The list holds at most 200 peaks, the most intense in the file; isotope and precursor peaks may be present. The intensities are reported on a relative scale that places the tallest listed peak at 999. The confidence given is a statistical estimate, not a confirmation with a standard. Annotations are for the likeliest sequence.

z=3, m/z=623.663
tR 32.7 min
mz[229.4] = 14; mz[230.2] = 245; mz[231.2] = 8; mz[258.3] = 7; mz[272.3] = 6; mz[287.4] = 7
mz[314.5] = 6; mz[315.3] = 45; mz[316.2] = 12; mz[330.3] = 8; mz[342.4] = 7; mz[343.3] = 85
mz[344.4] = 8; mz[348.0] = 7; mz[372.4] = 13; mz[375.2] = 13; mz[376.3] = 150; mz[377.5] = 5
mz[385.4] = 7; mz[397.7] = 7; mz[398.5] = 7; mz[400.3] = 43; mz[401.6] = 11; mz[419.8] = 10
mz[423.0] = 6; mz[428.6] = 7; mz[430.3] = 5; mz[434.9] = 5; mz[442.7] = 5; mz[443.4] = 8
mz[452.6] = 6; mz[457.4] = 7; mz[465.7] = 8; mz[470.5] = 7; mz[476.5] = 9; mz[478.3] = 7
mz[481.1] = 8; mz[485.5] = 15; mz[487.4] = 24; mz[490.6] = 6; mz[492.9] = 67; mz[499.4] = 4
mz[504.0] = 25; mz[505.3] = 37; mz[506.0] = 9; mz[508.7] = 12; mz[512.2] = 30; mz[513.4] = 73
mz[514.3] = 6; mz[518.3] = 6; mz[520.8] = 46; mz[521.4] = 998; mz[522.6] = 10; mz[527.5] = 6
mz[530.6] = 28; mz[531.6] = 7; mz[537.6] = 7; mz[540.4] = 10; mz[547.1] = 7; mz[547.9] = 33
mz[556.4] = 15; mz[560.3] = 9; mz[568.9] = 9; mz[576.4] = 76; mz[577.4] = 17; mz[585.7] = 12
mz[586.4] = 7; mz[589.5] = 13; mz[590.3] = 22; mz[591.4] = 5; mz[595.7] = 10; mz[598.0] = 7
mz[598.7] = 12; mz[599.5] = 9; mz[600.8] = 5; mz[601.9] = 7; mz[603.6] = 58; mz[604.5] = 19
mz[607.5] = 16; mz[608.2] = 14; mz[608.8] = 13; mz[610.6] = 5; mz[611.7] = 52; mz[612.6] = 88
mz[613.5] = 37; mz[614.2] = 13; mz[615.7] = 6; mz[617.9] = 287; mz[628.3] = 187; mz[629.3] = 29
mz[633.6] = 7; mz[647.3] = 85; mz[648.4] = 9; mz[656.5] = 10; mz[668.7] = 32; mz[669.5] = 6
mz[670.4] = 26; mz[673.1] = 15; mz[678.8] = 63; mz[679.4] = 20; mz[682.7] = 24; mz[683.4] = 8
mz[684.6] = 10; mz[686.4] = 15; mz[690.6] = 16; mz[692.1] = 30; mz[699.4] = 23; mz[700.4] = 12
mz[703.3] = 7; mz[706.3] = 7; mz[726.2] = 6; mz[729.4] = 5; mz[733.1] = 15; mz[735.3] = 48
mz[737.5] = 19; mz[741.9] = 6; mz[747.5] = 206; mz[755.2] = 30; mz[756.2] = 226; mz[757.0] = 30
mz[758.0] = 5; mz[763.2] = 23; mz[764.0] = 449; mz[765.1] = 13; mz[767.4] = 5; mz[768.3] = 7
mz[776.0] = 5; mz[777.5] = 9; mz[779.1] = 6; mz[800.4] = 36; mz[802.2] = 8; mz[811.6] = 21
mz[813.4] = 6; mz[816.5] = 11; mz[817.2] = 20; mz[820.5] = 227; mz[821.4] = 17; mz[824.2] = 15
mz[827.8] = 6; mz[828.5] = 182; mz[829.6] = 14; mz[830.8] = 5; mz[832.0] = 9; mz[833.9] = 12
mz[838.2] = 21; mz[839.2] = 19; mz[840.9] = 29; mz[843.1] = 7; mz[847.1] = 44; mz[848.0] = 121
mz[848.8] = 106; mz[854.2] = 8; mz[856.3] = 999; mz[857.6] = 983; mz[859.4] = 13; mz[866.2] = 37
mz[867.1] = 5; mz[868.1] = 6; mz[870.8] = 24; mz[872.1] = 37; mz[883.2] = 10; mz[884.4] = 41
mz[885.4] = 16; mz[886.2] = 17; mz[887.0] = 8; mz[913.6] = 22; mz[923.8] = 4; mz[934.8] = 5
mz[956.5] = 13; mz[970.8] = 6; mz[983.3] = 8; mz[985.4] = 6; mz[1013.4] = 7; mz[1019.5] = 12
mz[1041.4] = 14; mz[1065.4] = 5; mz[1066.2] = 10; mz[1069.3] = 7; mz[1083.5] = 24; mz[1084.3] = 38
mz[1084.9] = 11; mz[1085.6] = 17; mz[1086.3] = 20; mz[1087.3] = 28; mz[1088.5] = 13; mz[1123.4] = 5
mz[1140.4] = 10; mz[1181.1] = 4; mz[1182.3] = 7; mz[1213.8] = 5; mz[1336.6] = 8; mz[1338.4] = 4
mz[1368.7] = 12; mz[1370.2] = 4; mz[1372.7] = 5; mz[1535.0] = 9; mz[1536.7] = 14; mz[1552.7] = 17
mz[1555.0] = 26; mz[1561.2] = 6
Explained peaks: none made
Call: unassigned

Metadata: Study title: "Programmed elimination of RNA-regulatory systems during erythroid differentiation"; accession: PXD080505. The study's record names Homo sapiens and Mus musculus. The sample: material: sorted blood reticulocytes; method: TMT multiplexed, SPS-MS3 with FAIMS; fraction: BPRP fraction 12. Proteins were subjected to digestion with trypsin. Fragmentation = CID. Fragment m/z values are accurate only to about 0.5.